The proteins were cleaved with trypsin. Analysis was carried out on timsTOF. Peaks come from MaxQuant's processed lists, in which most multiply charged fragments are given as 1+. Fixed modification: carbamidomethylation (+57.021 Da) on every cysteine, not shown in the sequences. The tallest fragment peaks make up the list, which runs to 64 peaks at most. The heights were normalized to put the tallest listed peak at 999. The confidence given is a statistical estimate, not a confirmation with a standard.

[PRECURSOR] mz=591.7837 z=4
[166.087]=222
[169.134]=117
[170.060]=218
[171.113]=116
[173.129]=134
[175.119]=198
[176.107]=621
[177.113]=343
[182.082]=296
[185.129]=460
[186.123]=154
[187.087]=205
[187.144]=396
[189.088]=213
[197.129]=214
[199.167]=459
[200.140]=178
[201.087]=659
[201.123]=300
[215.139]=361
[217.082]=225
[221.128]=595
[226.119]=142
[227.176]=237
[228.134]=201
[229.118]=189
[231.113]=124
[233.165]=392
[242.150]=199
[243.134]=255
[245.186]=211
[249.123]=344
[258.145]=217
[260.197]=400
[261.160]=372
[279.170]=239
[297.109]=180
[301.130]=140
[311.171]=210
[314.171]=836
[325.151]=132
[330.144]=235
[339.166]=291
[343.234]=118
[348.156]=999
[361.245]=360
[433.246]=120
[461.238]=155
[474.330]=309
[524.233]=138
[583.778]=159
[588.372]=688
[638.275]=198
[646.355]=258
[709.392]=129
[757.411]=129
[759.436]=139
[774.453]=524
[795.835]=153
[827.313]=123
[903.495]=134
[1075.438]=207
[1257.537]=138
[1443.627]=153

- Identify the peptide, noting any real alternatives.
  FTDDDKTDHLSWEWNLTIK
Probability correct: 99%

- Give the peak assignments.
  221.128 (a2); 231.113 (b2-H2O); 249.123 (b2); 260.197 (y2); 343.234 (y3-H2O); 361.245 (y3); 474.330 (y4); 588.372 (y5); 638.275 (b11^2); 774.453 (y6); 795.835 (b13^2); 903.495 (y7); 1075.438 (b9); 1257.537 (b11-H2O); 1443.627 (b12-H2O)

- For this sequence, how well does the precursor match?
  Taking 591.7840 as the calculated m/z, the error equals -0.5 ppm.